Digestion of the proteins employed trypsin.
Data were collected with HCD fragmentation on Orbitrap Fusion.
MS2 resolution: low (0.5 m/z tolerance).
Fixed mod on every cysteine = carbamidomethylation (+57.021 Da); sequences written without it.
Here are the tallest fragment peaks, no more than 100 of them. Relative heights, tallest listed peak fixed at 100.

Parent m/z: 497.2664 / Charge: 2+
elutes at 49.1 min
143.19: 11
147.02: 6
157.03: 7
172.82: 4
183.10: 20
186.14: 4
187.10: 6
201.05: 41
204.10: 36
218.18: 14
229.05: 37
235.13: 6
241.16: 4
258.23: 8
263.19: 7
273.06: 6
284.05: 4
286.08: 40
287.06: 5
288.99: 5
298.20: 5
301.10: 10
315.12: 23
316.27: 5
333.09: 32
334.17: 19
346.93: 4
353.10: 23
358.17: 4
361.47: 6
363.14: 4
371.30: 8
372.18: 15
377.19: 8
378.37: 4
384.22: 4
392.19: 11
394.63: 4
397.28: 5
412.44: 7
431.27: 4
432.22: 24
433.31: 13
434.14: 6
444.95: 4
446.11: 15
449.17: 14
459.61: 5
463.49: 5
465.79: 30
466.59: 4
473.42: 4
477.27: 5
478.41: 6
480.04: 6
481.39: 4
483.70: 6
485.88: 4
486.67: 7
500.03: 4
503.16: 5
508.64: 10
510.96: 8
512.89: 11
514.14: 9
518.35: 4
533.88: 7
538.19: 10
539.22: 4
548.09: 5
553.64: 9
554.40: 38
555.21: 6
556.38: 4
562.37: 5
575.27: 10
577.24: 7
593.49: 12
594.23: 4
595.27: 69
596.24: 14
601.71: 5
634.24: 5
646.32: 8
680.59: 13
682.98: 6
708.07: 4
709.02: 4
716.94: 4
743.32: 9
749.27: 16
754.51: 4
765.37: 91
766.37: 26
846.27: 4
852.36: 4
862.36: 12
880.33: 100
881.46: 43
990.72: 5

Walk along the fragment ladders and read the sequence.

Charge 2+ and m/z 497.2664 put the neutral mass of the precursor at 992.518 Da.

Series: y; read from: C-terminus; start: water plus a proton (19.018):
y1 147.02: +128.00 = K/Q
y2 204.10: +57.08 = G
y3 333.09: +128.99 = E
y4 432.22: +99.13 = V
y5 595.27: +163.05 = Y
y7 765.37: +170.10 = tentatively A + V, or G + L/I, order unknown
y8 880.33: +114.96 = D
From the final y ion to the full peptide (MH+): 113.20 = L/I

Here is the b series, read from the N-terminus and starting from a proton (1.007):
b2 229.05: +228.04 = tentatively D + L/I, or E + V, or M + P, or N + N, order unknown
b3 286.08: +57.03 = G
b5 562.37: +276.29 = tentatively E + F, or E + M(+15.99), or L/I + Y, order unknown

Joining the ladders at b 286.08 and y 595.27: 113.18 = L/I

Record: peptide IDGIYVEGK, matched; mass 992.518 Da, calculated. Caveat: nothing in these steps tells L from I or K from Q.

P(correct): 99%
Fragment ions: y1 = 147.02, y2-H2O = 186.14, y2-NH3 = 187.10, a2 = 201.05, y2 = 204.10, b2 = 229.05, a3 = 258.23, b3 = 286.08, y3-H2O = 315.12, y3 = 333.09, y4 = 432.22, b5 = 562.37, y5-H2O = 577.24, y5 = 595.27, y5 isotope = 596.24, y7 = 765.37, y7 isotope = 766.37, y8-H2O = 862.36, y8 = 880.33, y8 isotope = 881.46